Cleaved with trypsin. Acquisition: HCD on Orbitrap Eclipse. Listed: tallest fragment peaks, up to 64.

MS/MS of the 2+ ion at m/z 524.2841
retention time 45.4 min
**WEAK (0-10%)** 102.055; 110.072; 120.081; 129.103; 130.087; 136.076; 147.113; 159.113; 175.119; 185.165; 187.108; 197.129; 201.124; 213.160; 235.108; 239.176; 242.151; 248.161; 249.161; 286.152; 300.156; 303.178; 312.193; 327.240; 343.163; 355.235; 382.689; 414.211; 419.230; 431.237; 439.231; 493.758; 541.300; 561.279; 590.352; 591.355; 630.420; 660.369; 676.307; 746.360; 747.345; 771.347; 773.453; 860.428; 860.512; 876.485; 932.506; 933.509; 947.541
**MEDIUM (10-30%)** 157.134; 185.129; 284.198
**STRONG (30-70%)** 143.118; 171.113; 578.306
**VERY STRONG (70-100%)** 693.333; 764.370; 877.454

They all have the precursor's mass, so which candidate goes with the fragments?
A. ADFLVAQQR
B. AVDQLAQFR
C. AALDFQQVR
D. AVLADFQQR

Option: D; peptide: AVLADFQQR.

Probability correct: 0.99
Identified fragments: 764.370 -> y6, 877.454 -> y7, 693.333 -> y5, 143.118 -> a2, 171.113 -> b2, 578.306 -> y4, 284.198 -> b3, 185.129 -> int LA, 157.134 -> int LA-CO, 431.237 -> y3, 439.231 -> y7++, 175.119 -> y1, 300.156 -> int LAD, 303.178 -> y2, 185.165 -> int VL-CO, 120.081 -> F immonium, 747.345 -> y6-NH3, 355.235 -> b4, 213.160 -> int VL, 676.307 -> y5-NH3, 286.152 -> y2-NH3, 860.428 -> y7-NH3, 561.279 -> y4-NH3, 327.240 -> a4, 746.360 -> y6-H2O, 414.211 -> y3-NH3, 382.689 -> y6++